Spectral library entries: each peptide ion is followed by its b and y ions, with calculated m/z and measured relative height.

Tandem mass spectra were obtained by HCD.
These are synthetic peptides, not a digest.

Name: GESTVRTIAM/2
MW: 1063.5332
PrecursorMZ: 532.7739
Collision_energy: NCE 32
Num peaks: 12
150.0583 100 y(1)
187.0713 44 b(2)
221.0954 53 y(2)
274.1034 6 b(3)
591.3283 23 y(5)
630.3206 10 b(6)
690.3967 31 y(6)
731.3682 23 b(7)
791.4444 32 y(7)
844.4523 42 b(8)
878.4764 98 y(8)
915.4894 36 b(9)

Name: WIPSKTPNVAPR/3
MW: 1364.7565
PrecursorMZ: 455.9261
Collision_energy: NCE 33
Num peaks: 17
172.1080 1 y(3)^2
175.1190 8 y(1)
272.1717 100 y(2)
300.1707 8 b(2)
327.1901 6 y(6)^2
343.2088 11 y(3)
377.7140 3 y(7)^2
397.2234 2 b(3)
441.7614 8 y(8)^2
442.2773 8 y(4)
485.2774 12 y(9)^2
533.8038 36 y(10)^2
556.3202 5 y(5)
653.3729 90 y(6)
754.4206 29 y(7)
882.5156 8 y(8)
969.5476 12 y(9)

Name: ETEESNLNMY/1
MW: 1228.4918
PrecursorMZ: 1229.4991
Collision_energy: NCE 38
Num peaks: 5
182.0812 10 y(1)
231.0975 100 b(2)
360.1401 63 b(3)
489.1827 24 b(4)
576.2148 11 b(5)

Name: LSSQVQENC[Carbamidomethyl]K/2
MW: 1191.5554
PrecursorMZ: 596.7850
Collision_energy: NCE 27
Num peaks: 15
147.1128 13 y(1)
201.1234 43 b(2)
307.1435 8 y(2)
416.2140 17 b(4)
421.1864 15 y(3)
453.2109 10 y(7)^2
496.7269 40 y(8)^2
515.2824 23 b(5)
540.2429 16 y(9)^2
550.2290 39 y(4)
678.2875 100 y(5)
777.3560 92 y(6)
905.4146 22 y(7)
992.4466 79 y(8)
1079.4786 45 y(9)

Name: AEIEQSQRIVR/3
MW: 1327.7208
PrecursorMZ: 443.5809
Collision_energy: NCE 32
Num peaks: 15
175.1190 12 y(1)
201.0870 18 b(2)
272.1899 1 y(4)^2
274.1874 2 y(2)
314.1711 1 b(3)
336.2192 1 y(5)^2
379.7352 6 y(6)^2
387.2714 2 y(3)
443.7645 27 y(7)^2
508.2858 49 y(8)^2
543.3726 1 y(4)
564.8278 100 y(9)^2
629.3491 17 y(10)^2
671.4311 1 y(5)
886.5217 1 y(7)

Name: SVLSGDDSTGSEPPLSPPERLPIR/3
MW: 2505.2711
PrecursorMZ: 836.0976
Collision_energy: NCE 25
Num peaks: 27
175.1190 3 y(1)
187.1077 63 b(2)
300.1918 31 b(3)
385.2558 2 y(3)
387.2238 13 b(4)
440.7718 2 y(7)^2
444.2453 2 b(5)
489.2982 28 y(8)^2
532.8142 11 y(9)^2
559.2722 4 b(6)
589.3562 1 y(10)^2
637.8826 7 y(11)^2
674.2991 4 b(7)
686.4090 100 y(12)^2
750.9303 14 y(13)^2
761.3312 3 b(8)
794.4463 16 y(14)^2
822.9570 54 y(15)^2
873.4809 33 y(16)^2
916.9969 41 y(17)^2
974.5104 25 y(18)^2
1032.0238 17 y(19)^2
1060.5345 56 y(20)^2
1061.5186 30 b(21)^2
1104.0505 84 y(21)^2
1135.4750 3 b(12)
1160.5927 39 y(22)^2

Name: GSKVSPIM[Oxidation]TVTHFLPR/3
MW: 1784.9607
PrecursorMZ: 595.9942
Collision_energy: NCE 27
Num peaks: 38
145.0608 1 b(2)
175.1190 3 y(1)
272.1717 10 y(2)
273.1557 14 b(3)
278.6581 1 b(6)^2
335.1952 7 y(5)^2
335.2001 7 b(7)^2
372.2242 35 b(4)
385.2558 6 y(3)
385.7190 6 y(6)^2
408.7178 3 b(8)^2
435.2532 1 y(7)^2
459.2562 11 b(5)
485.7771 3 y(8)^2
508.7759 1 b(10)^2
532.3242 12 y(4)
556.3090 2 b(6)
559.2948 10 y(9)^2
559.2997 10 b(11)^2
615.8368 4 y(10)^2
627.8292 3 b(12)^2
664.3632 49 y(11)^2
669.3831 16 y(5)
669.3930 16 b(7)
701.3634 2 b(13)^2
707.8792 100 y(12)^2
757.4134 45 y(13)^2
757.9054 40 b(14)^2
770.4308 24 y(6)
816.4284 2 b(8)
821.4609 4 y(14)^2
869.4992 4 y(7)
917.4761 2 b(9)
970.5469 6 y(8)
1016.5445 2 b(10)
1117.5823 4 y(9)
1117.5922 4 b(11)
1230.6664 1 y(10)

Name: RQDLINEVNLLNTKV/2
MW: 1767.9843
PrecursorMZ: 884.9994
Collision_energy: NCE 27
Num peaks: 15
246.1812 48 y(2)
347.2289 33 y(3)
400.1939 32 b(3)
435.2274 26 b(7)^2
461.2718 41 y(4)
541.7831 47 b(9)^2
598.3251 100 b(10)^2
626.3621 20 b(5)
762.4125 50 b(13)^2
869.4476 39 b(7)
968.5160 35 b(8)
1082.5588 37 b(9)
1195.6429 41 b(10)
1308.7271 66 b(11)
1422.7699 57 b(12)

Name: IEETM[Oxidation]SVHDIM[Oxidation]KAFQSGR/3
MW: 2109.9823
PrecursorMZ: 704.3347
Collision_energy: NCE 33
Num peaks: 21
175.1190 32 y(1)
232.1404 5 y(2)
243.1339 100 b(2)
319.1725 10 y(3)
372.1765 8 b(3)
447.2310 21 y(4)
527.2791 8 y(9)^2
594.2994 48 y(5)
653.3221 35 y(11)^2
665.3365 49 y(6)
746.3723 25 y(13)^2
793.4315 32 y(7)
819.8900 10 y(14)^2
870.4138 25 y(15)^2
934.9351 28 y(16)^2
940.4669 8 y(8)
999.4564 27 y(17)^2
1053.5510 9 y(9)
1058.4459 7 b(9)
1168.5779 9 y(10)
1305.6368 7 y(11)

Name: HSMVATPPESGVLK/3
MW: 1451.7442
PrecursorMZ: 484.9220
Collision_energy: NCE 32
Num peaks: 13
147.1128 20 y(1)
225.0982 11 b(2)
260.1969 11 y(2)
356.1387 10 b(3)
365.2107 2 y(7)^2
413.7371 9 y(8)^2
416.2867 3 y(4)
455.2071 28 b(4)
503.3188 18 y(5)
526.2442 13 b(5)
632.3614 11 y(6)
729.4141 100 y(7)
826.4669 2 y(8)

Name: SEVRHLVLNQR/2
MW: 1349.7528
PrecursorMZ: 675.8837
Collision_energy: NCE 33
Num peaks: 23
175.1190 19 y(1)
217.0819 7 b(2)
303.1775 2 y(2)
316.1503 1 b(3)
361.7008 2 b(6)^2
411.2350 4 b(7)^2
417.2205 3 y(3)
440.2616 6 y(7)^2
472.2514 12 b(4)
518.3121 3 y(8)^2
524.7985 4 b(9)^2
530.3045 6 y(4)
567.8464 100 y(9)^2
588.8278 3 b(10)^2
609.3104 4 b(5)
629.3729 9 y(5)
722.3944 4 b(6)
742.4570 8 y(6)
821.4628 8 b(7)
879.5159 20 y(7)
934.5469 6 b(8)
1048.5898 4 b(9)
1176.6484 4 b(10)